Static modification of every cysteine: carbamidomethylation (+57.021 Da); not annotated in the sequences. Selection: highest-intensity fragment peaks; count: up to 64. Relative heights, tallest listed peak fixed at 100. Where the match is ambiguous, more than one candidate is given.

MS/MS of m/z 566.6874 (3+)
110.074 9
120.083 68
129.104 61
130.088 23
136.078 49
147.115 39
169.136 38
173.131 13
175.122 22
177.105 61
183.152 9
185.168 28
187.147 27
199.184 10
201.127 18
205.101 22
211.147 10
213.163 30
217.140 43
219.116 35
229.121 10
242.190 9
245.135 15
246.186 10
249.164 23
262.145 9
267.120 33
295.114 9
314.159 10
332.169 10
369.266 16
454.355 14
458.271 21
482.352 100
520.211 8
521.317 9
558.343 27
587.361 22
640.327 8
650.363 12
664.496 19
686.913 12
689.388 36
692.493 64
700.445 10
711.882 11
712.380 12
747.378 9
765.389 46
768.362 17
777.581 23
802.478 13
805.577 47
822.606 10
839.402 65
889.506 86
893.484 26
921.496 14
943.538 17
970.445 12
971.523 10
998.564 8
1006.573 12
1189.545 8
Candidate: RVIIPLLKDEGFAVK (confidence 0.99)
Formula: C80H136N20O20
Monoisotopic mass: 1697.0240 Da
Precursor mass error: +9.6 ppm
Explained intensity: 38%
Bond coverage: 9 of 14
Protein match: Glucose-fructose oxidoreductase domain-containing protein 1 (GFOD1, Q9NXC2)
Location: 15-29
Precursor neutral mass: 1697.040 Da
Peak annotations:
110.074 9 none
120.083 68 immonium F
129.104 61 y1-H2O+
130.088 23 y1-NH3+
136.078 49 none
147.115 39 y1+
169.136 38 none
173.131 13 none
175.122 22 none
177.105 61 none
183.152 9 none
185.168 28 none
187.147 27 none
199.184 10 none
201.127 18 none
205.101 22 none
211.147 10 none
213.163 30 none
217.140 43 none
219.116 35 none
229.121 10 none
242.190 9 none
245.135 15 none
246.186 10 y2+
249.164 23 none
262.145 9 none
267.120 33 none
295.114 9 none
314.159 10 none
332.169 10 none
369.266 16 b3+
454.355 14 a4+
458.271 21 none
482.352 100 b4+
520.211 8 none
521.317 9 y5+
558.343 27 none
587.361 22 none
640.327 8 none
650.363 12 y6+
664.496 19 a6+
686.913 12 none
689.388 36 none
692.493 64 b6+
700.445 10 none
711.882 11 none
712.380 12 none
747.378 9 y7-H2O+
765.389 46 y7+
768.362 17 none
777.581 23 a7+
802.478 13 none
805.577 47 b7+
822.606 10 none
839.402 65 none
889.506 86 none
893.484 26 y8+
921.496 14 none
943.538 17 none
970.445 12 none
971.523 10 none
998.564 8 none
1006.573 12 y9+
1189.545 8 none

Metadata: The origin of the sample is Homo sapiens. Fragmentation method: HCD.